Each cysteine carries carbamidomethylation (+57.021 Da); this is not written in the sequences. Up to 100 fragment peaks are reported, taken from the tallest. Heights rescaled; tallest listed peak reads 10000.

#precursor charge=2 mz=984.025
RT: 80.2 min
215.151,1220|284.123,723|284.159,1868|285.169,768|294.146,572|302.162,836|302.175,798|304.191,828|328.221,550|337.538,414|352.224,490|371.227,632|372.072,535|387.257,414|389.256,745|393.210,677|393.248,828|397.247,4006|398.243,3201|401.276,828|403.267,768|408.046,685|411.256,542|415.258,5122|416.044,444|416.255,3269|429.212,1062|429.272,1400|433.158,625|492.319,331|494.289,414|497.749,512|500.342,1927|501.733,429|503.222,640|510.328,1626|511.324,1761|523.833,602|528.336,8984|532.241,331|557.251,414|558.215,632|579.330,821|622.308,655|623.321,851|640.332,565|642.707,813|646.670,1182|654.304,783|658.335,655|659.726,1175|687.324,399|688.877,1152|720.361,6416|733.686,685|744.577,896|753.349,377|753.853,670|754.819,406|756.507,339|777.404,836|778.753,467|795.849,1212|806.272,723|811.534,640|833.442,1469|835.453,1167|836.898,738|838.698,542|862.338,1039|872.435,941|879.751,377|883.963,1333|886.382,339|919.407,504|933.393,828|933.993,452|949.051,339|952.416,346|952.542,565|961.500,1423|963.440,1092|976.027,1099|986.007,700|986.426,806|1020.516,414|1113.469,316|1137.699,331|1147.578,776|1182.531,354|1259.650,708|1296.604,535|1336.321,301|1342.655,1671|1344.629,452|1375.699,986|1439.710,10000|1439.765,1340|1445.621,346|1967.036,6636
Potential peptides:
1. TVTLIPGD[Dehydrated]GIGPEISAAVM[Oxidation]K	long shot, 35%
2. anything else	likely, 65%
Assigned peaks:
294.146 y2
393.210 y3
622.308 y6
961.500 y9
1342.655 y14
1439.710 y15
720.361 y15(2+)
833.442 y17(2+)
883.963 y18(2+)
302.175 b3
415.258 b4
528.336 b5
284.159 b3-18
397.247 b4-18
510.328 b5-18
387.257 a4
500.342 a5
1967.036 p
284.123 internal-GPE
328.221 internal-TLI

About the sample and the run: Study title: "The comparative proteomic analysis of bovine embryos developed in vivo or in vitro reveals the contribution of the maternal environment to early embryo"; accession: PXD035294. Organism(s): Bos taurus. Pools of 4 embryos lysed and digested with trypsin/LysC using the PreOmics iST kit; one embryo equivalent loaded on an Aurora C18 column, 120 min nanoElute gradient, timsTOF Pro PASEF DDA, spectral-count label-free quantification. Experimental condition: material: pool of 4 embryos; time: 4-6 cell stage. The digesting enzyme was trypsin. Acquired on timsTOF.